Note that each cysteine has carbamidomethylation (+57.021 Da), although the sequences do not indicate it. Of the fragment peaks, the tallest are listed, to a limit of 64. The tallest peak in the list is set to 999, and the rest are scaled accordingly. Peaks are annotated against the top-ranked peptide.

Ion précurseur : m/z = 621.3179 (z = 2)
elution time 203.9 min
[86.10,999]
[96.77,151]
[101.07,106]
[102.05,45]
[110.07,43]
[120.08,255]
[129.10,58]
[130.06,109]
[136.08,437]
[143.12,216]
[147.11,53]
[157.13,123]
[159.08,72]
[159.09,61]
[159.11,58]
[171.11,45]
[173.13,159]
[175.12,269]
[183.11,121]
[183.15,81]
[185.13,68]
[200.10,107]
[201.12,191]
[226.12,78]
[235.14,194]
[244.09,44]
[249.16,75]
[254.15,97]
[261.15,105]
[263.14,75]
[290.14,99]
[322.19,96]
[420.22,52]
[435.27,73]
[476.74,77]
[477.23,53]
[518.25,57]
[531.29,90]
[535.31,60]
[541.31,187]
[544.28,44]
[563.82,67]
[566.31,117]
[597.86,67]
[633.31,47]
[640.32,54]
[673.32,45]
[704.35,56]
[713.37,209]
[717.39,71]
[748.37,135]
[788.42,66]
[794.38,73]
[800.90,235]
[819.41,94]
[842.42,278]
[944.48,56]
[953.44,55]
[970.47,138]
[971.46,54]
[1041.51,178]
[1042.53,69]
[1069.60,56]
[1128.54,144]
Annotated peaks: 175.12 (y1 +R) | 322.19 (y2 +F) | 435.27 (y3 +I) | 566.31 (y4 +M) | 713.37 (y5 +F) | 842.42 (y6 +E) | 970.47 (y7 +Q) | 1041.51 (y8 +A) | 1128.54 (y9 +S) | 201.12 (b2 +LS) | 476.74 (y7-H2O 2+) | 477.23 (y7-NH3 2+) | 183.11 (b2-H2O) | 254.15 (b3-H2O) | 173.13 (a2) | 159.08 (internal SA) | 200.10 (internal AQ) | 86.10 (Imm-L/I) | 101.07 (Imm-Q) | 102.05 (Imm-E) | 120.08 (Imm-F)
Ranking:
#1 LSAQEFMIFR 0.99
Monoisotopic mass: 1240.6274 Da | Precursor mass error: -5.0 ppm | Intensity explained: 49% | Neutral mass: 1240.621 Da | Order not shown by the fragments: none

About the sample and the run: Conditions of this sample: organism: Synechococcus; treatment: cyanophage infection. Digestion was done with trypsin. The fragmentation method was HCD, and the measurements were made on Q Exactive.